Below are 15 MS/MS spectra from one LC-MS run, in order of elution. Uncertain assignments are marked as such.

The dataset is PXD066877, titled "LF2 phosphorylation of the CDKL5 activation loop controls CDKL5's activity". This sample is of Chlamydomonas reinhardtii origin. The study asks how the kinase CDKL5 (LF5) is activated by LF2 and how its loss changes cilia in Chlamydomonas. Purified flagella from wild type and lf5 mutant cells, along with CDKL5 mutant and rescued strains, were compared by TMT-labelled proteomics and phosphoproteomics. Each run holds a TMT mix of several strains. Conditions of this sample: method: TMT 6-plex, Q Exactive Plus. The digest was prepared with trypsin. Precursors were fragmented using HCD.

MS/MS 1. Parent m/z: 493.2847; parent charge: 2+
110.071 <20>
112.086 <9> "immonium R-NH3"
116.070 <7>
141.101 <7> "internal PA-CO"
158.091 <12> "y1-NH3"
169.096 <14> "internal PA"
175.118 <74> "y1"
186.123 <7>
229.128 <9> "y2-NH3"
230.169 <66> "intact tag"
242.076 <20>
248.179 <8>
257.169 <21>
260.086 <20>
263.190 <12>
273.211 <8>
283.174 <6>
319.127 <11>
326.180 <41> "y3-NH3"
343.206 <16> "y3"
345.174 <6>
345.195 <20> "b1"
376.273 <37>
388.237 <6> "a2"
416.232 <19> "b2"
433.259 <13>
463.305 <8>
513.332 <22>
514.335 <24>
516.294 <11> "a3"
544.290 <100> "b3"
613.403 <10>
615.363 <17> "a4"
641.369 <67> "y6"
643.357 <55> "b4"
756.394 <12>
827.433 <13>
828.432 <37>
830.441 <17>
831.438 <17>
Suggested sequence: [+229.1629]-DAQVPAR (0.98)
Modified residues: a TMT 6/10/11-plex tag on the N-terminus
Formula: C39[13C]4H73N12[15N]O13
Calculated mass: 984.5555 Da
Cleavages seen: 5 of 6
Protein's organism: Chlamydomonas reinhardtii

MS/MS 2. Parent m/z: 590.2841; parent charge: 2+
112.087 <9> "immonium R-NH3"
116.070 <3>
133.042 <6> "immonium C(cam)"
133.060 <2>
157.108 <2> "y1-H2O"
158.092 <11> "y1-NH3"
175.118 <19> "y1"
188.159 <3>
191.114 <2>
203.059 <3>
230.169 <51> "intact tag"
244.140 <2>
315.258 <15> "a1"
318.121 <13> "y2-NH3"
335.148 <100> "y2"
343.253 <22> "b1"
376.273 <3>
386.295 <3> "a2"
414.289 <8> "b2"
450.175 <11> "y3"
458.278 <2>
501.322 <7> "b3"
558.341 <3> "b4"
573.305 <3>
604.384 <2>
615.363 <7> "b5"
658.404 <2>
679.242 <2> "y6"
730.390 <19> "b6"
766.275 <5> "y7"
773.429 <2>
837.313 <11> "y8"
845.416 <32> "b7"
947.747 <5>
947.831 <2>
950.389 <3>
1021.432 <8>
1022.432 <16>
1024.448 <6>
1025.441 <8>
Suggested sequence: [+229.1629]-LASGGDDC[+57.0215]R (0.99)
Modified residues: a TMT 6/10/11-plex tag on the N-terminus and carbamidomethylation on C8
Formula: C43[13C]4H79N14[15N]O18S
Calculated mass: 1178.5553 Da
Cleavages seen: 8 of 8
Protein's organism: Chlamydomonas reinhardtii

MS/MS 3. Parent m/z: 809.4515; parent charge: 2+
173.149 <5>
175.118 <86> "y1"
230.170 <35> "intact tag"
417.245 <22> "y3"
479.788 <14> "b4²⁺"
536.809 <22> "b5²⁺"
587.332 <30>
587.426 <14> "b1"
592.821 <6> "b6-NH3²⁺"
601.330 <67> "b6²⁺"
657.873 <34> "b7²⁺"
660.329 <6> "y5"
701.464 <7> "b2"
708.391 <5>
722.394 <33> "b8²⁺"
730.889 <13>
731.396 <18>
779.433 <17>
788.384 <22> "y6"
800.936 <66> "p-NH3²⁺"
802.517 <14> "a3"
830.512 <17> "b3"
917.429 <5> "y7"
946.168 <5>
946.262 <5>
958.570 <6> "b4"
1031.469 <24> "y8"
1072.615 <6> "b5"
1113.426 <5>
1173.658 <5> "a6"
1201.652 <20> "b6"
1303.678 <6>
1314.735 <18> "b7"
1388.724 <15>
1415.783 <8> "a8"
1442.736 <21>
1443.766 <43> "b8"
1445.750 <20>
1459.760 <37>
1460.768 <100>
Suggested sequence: [+229.1629]-K[+229.1629]NEQNELER (0.99)
Modified residues: a TMT 6/10/11-plex tag on the N-terminus and a TMT 6/10/11-plex tag on K1
Formula: C62[13C]8H118N18[15N]2O23
Calculated mass: 1616.8888 Da
Cleavages seen: 8 of 8
Protein's organism: Chlamydomonas reinhardtii

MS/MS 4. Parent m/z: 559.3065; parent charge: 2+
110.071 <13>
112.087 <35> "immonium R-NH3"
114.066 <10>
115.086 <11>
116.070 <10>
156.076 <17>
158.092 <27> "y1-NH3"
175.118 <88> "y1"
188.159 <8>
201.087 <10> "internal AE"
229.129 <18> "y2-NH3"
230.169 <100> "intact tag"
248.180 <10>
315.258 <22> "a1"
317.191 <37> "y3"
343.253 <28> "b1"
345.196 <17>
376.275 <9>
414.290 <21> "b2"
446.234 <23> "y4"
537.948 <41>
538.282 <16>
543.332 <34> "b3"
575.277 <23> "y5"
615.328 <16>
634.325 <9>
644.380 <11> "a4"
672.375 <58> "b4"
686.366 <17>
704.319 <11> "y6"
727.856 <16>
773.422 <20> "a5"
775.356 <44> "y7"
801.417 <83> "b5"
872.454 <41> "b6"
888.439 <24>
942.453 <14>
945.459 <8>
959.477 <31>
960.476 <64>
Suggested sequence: [+229.1629]-LAEEEAAR (0.99)
Modified residues: a TMT 6/10/11-plex tag on the N-terminus
Formula: C44[13C]4H81N12[15N]O17
Calculated mass: 1116.5978 Da
Cleavages seen: 7 of 7

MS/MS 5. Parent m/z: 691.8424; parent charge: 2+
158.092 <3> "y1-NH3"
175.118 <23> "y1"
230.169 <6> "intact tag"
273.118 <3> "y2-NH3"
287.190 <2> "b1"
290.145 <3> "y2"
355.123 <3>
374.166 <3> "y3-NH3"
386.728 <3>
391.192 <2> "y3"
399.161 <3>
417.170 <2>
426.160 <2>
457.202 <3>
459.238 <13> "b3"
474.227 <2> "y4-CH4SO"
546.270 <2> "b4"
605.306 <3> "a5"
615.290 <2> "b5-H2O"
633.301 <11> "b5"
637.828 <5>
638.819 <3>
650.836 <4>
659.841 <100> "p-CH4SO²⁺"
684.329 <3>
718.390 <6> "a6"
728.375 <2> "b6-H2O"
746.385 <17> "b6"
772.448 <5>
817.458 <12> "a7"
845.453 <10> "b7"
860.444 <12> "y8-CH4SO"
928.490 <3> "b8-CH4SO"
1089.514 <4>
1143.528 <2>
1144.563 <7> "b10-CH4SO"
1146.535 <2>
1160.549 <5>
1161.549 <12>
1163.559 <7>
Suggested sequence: [+229.1629]-GGDSSLVM[+15.9949]TDR (0.99)
Modified residues: a TMT 6/10/11-plex tag on the N-terminus and oxidation on M8
Formula: C52[13C]4H96N15[15N]O22S
Calculated mass: 1381.6710 Da
Cleavages seen: 9 of 10
Protein's organism: Chlamydomonas reinhardtii

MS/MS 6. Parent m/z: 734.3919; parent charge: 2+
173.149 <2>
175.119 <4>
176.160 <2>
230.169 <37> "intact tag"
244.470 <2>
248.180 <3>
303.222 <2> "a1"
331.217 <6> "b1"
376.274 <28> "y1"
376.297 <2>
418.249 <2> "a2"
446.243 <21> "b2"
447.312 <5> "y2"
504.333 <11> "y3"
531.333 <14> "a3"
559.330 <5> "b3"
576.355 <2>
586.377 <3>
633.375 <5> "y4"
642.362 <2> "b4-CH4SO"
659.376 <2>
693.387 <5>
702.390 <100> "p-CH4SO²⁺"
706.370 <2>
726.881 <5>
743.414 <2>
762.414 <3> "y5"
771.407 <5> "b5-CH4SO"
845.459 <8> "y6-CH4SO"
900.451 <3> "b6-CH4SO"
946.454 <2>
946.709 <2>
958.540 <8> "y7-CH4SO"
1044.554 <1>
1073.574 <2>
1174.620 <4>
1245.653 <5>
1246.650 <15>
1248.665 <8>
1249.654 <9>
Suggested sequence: [+229.1629]-TDIM[+15.9949]EEGAK[+229.1629] (0.99)
Modified residues: a TMT 6/10/11-plex tag on the N-terminus, oxidation on M4 and a TMT 6/10/11-plex tag on K9
Formula: C56[13C]8H108N12[15N]2O22S
Calculated mass: 1466.7692 Da
Cleavages seen: 8 of 8

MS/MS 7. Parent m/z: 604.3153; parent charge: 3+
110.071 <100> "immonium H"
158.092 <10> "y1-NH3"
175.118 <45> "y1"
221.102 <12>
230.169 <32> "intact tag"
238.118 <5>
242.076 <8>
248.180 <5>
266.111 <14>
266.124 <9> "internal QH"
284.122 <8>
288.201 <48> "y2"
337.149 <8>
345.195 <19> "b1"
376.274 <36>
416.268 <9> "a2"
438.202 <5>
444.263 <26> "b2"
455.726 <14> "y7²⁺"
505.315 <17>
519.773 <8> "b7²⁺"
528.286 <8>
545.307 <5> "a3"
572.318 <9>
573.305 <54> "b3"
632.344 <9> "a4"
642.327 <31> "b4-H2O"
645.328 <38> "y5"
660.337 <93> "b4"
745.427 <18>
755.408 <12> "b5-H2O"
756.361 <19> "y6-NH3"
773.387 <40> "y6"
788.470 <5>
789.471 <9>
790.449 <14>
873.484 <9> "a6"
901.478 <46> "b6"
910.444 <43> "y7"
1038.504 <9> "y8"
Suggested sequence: [+229.1629]-DVESLQHQNNELR (0.99)
Modified residues: a TMT 6/10/11-plex tag on the N-terminus
Formula: C72[13C]4H124N23[15N]O27
Calculated mass: 1809.9172 Da
Cleavages seen: 10 of 12
Protein's organism: Chlamydomonas reinhardtii

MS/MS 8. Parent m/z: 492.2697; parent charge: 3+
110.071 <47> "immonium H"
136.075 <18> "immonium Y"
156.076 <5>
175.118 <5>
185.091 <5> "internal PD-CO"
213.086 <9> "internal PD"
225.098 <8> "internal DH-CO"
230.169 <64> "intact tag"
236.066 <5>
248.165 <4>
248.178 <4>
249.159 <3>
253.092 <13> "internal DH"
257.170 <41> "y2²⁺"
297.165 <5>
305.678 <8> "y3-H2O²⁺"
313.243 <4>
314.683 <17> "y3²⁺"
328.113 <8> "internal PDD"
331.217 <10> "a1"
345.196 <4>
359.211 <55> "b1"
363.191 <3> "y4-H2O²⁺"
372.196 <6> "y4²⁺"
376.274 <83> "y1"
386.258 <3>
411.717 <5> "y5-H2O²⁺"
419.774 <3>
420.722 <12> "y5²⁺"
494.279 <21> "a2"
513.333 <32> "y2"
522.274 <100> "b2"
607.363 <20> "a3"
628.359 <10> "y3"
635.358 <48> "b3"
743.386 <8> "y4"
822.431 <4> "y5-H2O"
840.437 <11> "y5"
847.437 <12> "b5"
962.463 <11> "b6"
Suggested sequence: [+229.1629]-EYIPDDHK[+229.1629] (0.99)
Modified residues: a TMT 6/10/11-plex tag on the N-terminus and a TMT 6/10/11-plex tag on K8
Formula: C61[13C]8H105N13[15N]2O20
Calculated mass: 1473.7869 Da
Cleavages seen: 7 of 7
Protein's organism: Chlamydomonas reinhardtii

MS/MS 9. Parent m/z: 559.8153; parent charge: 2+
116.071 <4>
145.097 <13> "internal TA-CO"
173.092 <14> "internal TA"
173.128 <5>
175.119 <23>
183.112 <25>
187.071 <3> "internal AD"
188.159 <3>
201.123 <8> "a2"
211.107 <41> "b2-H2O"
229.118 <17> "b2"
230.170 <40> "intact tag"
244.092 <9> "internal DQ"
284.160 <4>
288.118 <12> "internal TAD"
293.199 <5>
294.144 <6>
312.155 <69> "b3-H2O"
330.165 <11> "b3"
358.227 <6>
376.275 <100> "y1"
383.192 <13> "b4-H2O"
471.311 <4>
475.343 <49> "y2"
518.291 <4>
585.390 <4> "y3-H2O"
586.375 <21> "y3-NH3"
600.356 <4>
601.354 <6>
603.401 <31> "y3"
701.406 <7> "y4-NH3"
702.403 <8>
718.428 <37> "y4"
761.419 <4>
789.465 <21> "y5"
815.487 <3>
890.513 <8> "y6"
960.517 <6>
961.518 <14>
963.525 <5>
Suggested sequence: [+42.0106]-SVTADQVK[+229.1629] (0.99)
Modified residues: acetylation on the N-terminus and a TMT 6/10/11-plex tag on K8
Formula: C45[13C]4H84N11[15N]O17
Calculated mass: 1117.6182 Da
Cleavages seen: 6 of 7
Protein's organism: Chlamydomonas reinhardtii

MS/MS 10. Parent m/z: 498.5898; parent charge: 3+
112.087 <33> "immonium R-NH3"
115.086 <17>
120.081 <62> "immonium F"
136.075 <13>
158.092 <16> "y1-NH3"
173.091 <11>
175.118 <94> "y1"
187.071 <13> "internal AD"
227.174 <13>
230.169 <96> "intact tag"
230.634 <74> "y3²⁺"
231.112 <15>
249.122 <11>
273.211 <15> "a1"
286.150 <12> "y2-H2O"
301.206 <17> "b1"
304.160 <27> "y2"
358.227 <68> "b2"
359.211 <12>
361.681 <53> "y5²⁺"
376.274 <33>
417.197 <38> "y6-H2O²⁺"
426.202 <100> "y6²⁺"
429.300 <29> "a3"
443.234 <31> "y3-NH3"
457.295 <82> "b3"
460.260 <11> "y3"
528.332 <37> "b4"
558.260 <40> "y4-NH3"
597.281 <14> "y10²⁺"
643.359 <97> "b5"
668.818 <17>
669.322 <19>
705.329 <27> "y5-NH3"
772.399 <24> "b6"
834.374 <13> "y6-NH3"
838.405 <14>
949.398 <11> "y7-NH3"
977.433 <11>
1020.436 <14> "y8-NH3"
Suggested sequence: [+229.1629]-AGVADEFDRER (0.99)
Modified residues: a TMT 6/10/11-plex tag on the N-terminus
Formula: C60[13C]4H101N18[15N]O22
Calculated mass: 1492.7473 Da
Cleavages seen: 9 of 10
Protein's organism: Chlamydomonas reinhardtii

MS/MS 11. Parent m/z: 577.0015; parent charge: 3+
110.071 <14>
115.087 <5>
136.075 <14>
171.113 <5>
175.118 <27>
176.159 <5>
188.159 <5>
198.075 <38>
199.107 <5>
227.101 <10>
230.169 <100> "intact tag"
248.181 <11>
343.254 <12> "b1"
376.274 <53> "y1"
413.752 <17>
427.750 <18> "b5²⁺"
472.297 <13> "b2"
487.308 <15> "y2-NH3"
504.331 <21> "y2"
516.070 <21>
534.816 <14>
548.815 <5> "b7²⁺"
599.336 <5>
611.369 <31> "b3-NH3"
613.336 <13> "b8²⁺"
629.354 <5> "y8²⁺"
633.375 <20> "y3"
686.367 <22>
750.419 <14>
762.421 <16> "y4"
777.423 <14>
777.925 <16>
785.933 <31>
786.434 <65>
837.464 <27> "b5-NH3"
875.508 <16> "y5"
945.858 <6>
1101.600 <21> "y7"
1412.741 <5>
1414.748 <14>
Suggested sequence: [+229.1629]-LERPELEEQK[+229.1629] (0.99)
Modified residues: a TMT 6/10/11-plex tag on the N-terminus and a TMT 6/10/11-plex tag on K10
Formula: C70[13C]8H131N17[15N]2O24
Calculated mass: 1727.9823 Da
Cleavages seen: 8 of 9
Protein's organism: Chlamydomonas reinhardtii

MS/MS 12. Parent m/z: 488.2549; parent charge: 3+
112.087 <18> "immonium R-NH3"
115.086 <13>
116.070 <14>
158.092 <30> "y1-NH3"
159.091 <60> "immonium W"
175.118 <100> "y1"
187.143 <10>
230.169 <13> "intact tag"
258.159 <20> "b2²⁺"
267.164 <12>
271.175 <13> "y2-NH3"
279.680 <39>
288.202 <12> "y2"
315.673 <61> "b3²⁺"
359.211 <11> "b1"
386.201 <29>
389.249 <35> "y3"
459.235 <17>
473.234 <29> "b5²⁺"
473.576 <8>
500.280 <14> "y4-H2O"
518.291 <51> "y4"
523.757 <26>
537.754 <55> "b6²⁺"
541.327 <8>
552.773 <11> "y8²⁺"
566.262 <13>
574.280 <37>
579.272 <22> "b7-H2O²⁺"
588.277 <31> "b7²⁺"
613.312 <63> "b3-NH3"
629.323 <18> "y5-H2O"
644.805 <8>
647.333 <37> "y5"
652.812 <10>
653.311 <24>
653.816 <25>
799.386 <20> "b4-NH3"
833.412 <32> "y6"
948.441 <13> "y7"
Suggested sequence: [+229.1629]-ERDWEETLR (0.99)
Modified residues: a TMT 6/10/11-plex tag on the N-terminus
Formula: C60[13C]4H100N17[15N]O21
Calculated mass: 1461.7415 Da
Cleavages seen: 8 of 8
Protein's organism: Chlamydomonas reinhardtii

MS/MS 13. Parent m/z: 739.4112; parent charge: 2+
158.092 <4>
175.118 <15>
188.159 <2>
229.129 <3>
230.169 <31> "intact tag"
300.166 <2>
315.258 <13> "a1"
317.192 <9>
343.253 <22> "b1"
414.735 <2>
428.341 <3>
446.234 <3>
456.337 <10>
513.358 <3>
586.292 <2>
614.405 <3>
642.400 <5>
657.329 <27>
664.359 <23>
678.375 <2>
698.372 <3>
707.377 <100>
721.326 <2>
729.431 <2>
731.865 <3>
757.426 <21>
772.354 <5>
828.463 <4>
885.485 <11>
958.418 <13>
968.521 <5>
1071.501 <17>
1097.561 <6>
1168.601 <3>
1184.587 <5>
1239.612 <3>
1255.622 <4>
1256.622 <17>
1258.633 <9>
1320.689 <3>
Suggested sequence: [+229.1629]-LASEDEVEK[+229.1629] (0.55); or [+229.1629]-EEDK[+229.1629]AEAAR at M+1 (0.05)
The fragments do not clearly separate these candidates.

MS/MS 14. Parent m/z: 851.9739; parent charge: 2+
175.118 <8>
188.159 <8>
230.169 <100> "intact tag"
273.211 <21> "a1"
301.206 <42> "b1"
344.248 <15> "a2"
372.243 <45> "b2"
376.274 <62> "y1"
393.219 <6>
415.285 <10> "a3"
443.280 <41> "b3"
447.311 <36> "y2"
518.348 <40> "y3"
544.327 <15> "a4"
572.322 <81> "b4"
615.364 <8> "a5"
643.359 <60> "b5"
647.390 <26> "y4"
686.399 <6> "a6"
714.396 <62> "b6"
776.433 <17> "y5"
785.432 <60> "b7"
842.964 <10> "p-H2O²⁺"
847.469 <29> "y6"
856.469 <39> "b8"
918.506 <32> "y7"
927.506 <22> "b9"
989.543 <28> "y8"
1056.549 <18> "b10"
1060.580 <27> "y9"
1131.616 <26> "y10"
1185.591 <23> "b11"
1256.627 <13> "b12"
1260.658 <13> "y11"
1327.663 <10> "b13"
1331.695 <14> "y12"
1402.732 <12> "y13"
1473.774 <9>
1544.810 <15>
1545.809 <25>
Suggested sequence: [+229.1629]-AAAEAAAAAEEAAK[+229.1629] (0.99)
Modified residues: a TMT 6/10/11-plex tag on the N-terminus and a TMT 6/10/11-plex tag on K14
Formula: C67[13C]8H125N17[15N]2O25
Calculated mass: 1701.9303 Da
Cleavages seen: 13 of 13
Protein's organism: Chlamydomonas reinhardtii

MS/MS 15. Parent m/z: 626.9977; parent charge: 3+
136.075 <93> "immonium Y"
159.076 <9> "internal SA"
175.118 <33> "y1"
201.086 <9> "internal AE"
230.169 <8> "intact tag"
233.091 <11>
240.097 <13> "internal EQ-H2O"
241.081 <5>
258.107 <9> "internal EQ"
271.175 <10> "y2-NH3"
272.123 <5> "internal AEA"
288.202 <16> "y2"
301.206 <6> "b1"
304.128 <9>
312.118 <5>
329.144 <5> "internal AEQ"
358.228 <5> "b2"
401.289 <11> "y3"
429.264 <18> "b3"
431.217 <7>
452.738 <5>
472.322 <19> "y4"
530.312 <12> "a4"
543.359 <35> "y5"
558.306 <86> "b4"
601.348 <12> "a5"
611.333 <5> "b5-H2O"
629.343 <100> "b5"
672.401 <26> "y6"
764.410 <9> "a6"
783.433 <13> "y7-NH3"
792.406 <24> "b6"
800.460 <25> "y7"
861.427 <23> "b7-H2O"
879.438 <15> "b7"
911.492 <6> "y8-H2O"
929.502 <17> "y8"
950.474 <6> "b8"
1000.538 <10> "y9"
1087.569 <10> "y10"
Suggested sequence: [+229.1629]-AGAEAYSAEQEAAILR (0.99)
Modified residues: a TMT 6/10/11-plex tag on the N-terminus
Formula: C78[13C]4H132N21[15N]O28
Calculated mass: 1877.9686 Da
Cleavages seen: 15 of 15
Protein's organism: Chlamydomonas reinhardtii